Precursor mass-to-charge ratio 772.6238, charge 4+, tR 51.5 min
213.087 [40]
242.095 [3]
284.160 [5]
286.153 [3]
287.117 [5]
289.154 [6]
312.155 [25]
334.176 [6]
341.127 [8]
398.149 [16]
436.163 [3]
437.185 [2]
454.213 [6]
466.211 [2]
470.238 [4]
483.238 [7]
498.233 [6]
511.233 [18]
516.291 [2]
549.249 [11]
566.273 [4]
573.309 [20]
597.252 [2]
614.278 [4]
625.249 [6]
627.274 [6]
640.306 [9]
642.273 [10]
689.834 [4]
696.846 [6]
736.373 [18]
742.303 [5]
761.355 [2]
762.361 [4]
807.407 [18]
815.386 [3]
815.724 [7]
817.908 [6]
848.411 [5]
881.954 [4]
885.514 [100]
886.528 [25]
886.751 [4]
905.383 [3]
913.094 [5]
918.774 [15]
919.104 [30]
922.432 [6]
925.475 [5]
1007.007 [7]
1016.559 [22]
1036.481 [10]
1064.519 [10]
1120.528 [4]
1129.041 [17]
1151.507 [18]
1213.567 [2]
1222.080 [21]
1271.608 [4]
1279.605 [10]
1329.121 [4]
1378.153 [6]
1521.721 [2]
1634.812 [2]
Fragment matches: y4+ (516.29), y5+ (573.31), y6+ (736.37), y7+ (807.41), y8+ (922.43), y9+ (1036.48), y10+ (1151.51), y11+ (1279.61), y11++ (640.31), y12++ (696.85), y13+ (1521.72), y14+ (1634.81), y14++ (817.91), y15++ (881.95), y16++ (925.48), y17++ (1007.01), y18++ (1064.52), y19++ (1129.04), y20++ (1222.08), y21++ (1271.61), y22++ (1329.12), y23+++ (918.77), b3+ (334.18), y2-NH3+ (286.15), y19-NH3++ (1120.53), y20-NH3++ (1213.57), PDV internal (312.16), PDVW internal (498.23), PDVWE internal (627.27), PDVWED internal (742.30), y23+++ M+1 (919.10)
Candidate sequences:
  IGYPDVWEDYSKLEIKDNDAYGNVQR	0.99
Modified residues: none | Chemical formula: C138H203N35O46 | Monoisotopic mass: 3086.4621 Da | Precursor error: +1.3 ppm | Share of listed intensity explained: 46% | Backbone bonds with an ion: 20 of 25 | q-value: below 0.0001 | Protein: Zinc metalloprotease (CCNA_03619, A0A0H3CCN8) | Precursor neutral mass: 3086.466 Da

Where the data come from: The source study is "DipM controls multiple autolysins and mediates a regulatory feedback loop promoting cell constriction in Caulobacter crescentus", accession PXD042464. Sample organism: Caulobacter vibrioides. Sample details: strain: NA1000 derivative; material: cells; extract: anti-FLAG co-immunoprecipitation after formaldehyde crosslinking. The proteins underwent trypsin digestion. MS2 spectra: HCD, acquired on Q Exactive Plus.